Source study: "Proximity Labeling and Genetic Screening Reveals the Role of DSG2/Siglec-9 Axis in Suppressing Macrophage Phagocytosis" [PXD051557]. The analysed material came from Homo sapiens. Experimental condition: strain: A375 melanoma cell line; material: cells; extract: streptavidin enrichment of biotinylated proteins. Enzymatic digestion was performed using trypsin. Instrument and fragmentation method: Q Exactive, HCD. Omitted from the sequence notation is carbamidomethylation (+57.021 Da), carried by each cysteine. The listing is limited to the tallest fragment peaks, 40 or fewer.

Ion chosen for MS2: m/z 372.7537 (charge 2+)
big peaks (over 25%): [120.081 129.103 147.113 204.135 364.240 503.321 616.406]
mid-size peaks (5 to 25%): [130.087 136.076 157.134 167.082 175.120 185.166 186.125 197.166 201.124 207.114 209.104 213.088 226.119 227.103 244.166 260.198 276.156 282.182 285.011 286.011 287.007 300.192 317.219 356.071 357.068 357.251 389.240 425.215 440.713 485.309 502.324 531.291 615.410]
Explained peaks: [(129.10, "y1-H2O"), (130.09, "y1-NH3"), (147.11, "y1"), (186.13, "y2-H2O"), (204.14, "y2"), (300.19, "y3-NH3"), (317.22, "y3"), (364.24, "prec-NH3²⁺"), (485.31, "y5-H2O"), (503.32, "y5"), (616.41, "y6")]
Peptide candidates:
  KLSVLGK: low
  KISVLGK: low
Measured neutral mass: 743.493 Da